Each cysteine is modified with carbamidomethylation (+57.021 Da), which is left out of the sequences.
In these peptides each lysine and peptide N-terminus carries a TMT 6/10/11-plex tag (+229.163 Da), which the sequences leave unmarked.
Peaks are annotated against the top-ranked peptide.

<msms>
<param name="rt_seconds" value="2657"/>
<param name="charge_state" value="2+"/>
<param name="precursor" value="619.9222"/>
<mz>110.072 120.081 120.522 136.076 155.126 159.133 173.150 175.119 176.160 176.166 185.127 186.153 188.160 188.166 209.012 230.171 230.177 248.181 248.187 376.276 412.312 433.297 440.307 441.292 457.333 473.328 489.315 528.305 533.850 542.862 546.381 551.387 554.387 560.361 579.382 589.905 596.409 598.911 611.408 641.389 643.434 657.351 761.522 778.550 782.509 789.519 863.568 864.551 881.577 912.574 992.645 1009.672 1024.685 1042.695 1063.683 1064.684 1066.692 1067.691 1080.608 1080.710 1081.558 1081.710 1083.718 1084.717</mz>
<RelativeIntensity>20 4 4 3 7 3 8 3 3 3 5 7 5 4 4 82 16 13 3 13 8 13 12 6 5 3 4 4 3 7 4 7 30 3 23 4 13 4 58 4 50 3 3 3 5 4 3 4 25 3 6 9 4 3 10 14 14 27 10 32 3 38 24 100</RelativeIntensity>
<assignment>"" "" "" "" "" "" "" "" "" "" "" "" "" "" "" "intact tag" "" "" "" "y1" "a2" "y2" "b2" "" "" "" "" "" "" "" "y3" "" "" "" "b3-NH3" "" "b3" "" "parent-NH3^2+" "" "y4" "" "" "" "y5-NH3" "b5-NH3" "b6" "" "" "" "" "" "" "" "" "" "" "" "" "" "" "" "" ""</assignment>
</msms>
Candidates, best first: {"PLRPLGK": "60%", "another sequence or form": "40%"}

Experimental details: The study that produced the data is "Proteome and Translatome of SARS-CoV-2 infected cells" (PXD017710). Taxon: Homo sapiens. Sample details: run type: fraction series; material: cells; fraction: 8. Enzyme: trypsin. Fragmentation: HCD; instrument: Q Exactive HF.